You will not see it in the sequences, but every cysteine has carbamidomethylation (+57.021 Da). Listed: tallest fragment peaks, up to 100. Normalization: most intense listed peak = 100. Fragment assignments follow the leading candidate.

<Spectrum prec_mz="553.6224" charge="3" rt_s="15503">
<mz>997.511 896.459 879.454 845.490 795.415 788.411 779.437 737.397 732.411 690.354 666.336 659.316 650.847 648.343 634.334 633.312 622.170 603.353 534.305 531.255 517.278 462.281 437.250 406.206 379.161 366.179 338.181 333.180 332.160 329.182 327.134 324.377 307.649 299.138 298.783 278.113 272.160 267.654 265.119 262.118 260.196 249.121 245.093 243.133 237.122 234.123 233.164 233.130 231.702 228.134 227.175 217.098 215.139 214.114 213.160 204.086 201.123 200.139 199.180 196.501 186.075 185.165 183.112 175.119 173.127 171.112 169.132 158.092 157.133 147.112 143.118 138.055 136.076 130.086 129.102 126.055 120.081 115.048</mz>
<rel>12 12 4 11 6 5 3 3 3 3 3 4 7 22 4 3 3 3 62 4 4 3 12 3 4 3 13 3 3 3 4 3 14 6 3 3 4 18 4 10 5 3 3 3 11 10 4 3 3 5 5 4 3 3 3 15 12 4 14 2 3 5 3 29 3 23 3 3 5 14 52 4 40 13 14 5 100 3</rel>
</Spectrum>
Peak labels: 120.081 [F immonium], 534.305 [y4], 143.118 [a2], 136.076 [Y immonium], 175.119 [y1], 171.112 [b2], 648.343 [y5], 267.654 [y4^2], 896.459 [y7], 437.250 [y3], 997.511 [y8], 237.122 [int(TY-CO)], 262.118 [int(FN)], 234.123 [int(FN-CO)], 795.415 [y6], 228.134 [int(NL)], 200.139 [int(NL-CO)], 379.161 [int(TYN)], 517.278 [y4-NH3], 265.119 [int(TY)], 531.255 [b5-H2O], 272.160 [b3], 215.139 [int(LT)], 249.121 [int(TF)], 278.113 [int(YN)], 158.092 [y1-NH3], 329.182 [int(NLT)]
Peptide call: GLTYNLTTFNPYVR
Confidence in the match: 0.99
Mods: none; Precursor error: -0.6 ppm; Explained intensity: 63%; Bond coverage: 9 of 13; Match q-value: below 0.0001; From protein: enoyl-CoA hydratase (TRIADDRAFT_58079, B3S2M5); Neutral mass: 1657.845 Da; Residues whose order the peaks leave open: G1-L2, Y4-L6, Y12-V13

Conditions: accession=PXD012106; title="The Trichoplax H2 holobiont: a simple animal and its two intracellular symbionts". The sample derives from Trichoplax sp. H2. Recorded for this sample: material: whole animals. enzyme=trypsin. Instrument: Q Exactive; fragmentation: HCD.